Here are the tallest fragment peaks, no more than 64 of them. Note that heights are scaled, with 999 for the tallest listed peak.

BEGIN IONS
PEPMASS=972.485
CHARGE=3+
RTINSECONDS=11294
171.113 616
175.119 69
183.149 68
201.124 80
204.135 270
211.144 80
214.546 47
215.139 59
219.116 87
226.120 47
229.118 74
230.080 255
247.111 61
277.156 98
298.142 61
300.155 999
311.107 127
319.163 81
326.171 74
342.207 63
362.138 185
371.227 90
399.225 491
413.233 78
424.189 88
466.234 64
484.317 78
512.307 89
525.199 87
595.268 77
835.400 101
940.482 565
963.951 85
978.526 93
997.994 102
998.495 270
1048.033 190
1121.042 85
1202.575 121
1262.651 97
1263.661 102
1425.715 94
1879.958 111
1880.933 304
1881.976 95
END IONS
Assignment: GIEVLYMIDPIDEYATQQLKEFDGK (high, 90%)
Modifications: none | Formula: C132H203N29O43S | Matched intensity: 51% | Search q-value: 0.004 | Precursor neutral mass: 2914.433 Da
Assigned peaks:
204.135: y2
319.163: y3
466.234: y4
595.268: y5
298.142: y5++
1121.042: y19++
1202.575: y20++
171.113: b2
300.155: b3
399.225: b4
512.307: b5
371.227: a4
484.317: a5
183.149: internal PI-CO
201.124: internal EV-CO
211.144: internal PI
229.118: internal EV
277.156: internal LY
326.171: internal IDP

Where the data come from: Sample conditions: organism: marine phytoplankton community (marine metagenome); material: seawater particulate biomass on GFF filter; setting: coastal Antarctic surface ocean, shipboard incubation. Proteins were subjected to digestion with trypsin. What were the spectra measured on? Orbitrap Fusion.